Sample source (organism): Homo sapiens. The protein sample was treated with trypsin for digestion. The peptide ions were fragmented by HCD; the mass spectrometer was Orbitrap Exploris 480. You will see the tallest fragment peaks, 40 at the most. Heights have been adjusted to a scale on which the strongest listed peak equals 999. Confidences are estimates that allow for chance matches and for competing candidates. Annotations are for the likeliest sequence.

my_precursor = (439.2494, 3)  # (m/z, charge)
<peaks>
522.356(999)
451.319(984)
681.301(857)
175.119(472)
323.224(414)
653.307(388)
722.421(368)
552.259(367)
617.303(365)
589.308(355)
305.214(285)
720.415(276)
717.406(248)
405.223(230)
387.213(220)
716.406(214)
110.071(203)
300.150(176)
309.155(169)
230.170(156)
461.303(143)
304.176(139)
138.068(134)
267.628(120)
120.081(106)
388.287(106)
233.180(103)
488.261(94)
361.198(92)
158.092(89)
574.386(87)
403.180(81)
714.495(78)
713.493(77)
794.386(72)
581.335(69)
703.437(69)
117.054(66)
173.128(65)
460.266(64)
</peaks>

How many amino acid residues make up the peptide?
8 residues long.

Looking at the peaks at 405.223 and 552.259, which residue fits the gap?
The separation is 147.036, consistent with methionine (M) with oxidation at residue mass 147.035.

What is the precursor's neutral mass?
A neutral mass of 1314.726 Da follows from (m/z − 1.00728) × 3.

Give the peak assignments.
y1: 451.32
y2: 522.36
b2: 304.18
b3: 405.22
b4: 552.26
b5: 681.30
b6: 794.39
b3-H2O: 387.21
b4-CH4SO: 488.26
b4-H2O(2+): 267.63
b5-CH4SO: 617.30
a5: 653.31
imm(F): 120.08
intact tag: 305.21

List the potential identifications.
RFTM[Oxidation]ELAK[TMTpro]
How sure: very high

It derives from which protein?
Glutamate dehydrogenase 2, mitochondrial (GLUD2, P49448), residues 204 to 211 (shared; other genes: 1).

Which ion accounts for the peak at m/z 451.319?
m/z 451.319 = y1; the last residue (K), charge 1+.

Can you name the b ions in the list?
b2, b3, b4, b5 and b6.

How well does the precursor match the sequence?
Calculation gives m/z 439.2503, hence an error of -2.0 ppm.